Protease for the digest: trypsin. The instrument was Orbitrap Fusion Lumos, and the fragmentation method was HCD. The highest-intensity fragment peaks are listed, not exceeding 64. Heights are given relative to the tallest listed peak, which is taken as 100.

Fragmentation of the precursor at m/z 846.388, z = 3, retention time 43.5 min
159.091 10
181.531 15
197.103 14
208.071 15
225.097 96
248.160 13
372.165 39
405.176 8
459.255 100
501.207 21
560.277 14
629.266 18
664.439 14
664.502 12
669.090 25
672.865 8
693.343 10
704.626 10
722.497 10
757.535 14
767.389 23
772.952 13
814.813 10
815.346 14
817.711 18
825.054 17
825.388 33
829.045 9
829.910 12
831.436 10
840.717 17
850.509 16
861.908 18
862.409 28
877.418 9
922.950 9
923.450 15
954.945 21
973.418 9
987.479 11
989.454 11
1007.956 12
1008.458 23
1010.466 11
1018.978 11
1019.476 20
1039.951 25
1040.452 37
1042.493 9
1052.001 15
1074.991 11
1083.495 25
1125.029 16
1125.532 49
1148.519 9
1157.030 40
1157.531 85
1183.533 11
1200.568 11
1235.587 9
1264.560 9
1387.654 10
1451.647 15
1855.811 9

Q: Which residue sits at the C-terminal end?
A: K, that is, lysine.

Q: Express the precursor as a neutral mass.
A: The expression (m/z − 1.00728) × 3 evaluates to 2536.142 Da.

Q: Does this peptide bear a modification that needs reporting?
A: Yes, this peptide carries carbamidomethylation on C12 and oxidation on M15.

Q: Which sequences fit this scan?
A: SHFEQWGTLTDC[Carbamidomethyl]VVM[Oxidation]RDPNTK
Match confidence: 0.99

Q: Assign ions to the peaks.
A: 159.091: W immonium | 197.103: a2 | 225.097: b2 | 248.160: y2 | 372.165: b3 | 405.176: internal FEQ | 459.255: y4 | 501.207: b4 | 629.266: b5 | 815.346: b6 | 825.054: precursor-CH4SO+++ | 825.388: precursor-CH4SO+++ isotope | 829.910: y15-CH4SO++ | 840.717: precursor-NH3+++ | 861.908: y15++ | 862.409: y15++ isotope | 877.418: y7 | 922.950: y16-CH4SO++ | 923.450: y16-CH4SO++ isotope | 954.945: y16++ | 973.418: b8 | 1010.466: y17-NH3++ | 1018.978: y17++ | 1019.476: y17++ isotope | 1039.951: b17++ | 1040.452: b17++ isotope | 1074.991: y18-NH3++ | 1083.495: y18++ | 1125.029: y19-CH4SO++ | 1148.519: y19-NH3++ | 1157.030: y19++ | 1157.531: y19++ isotope | 1235.587: y10 | 1387.654: y12-CH4SO | 1451.647: y12

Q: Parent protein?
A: Heterogeneous nuclear ribonucleoprotein A1 (HNRNPA1, P09651), residues 32 to 52 (other genes whose proteins hold it: 2).

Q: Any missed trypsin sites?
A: 1, C-terminal to R16.

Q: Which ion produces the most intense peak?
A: That's y4 at m/z 459.255, in other words the last 4 residues (PNTK), charge 1+.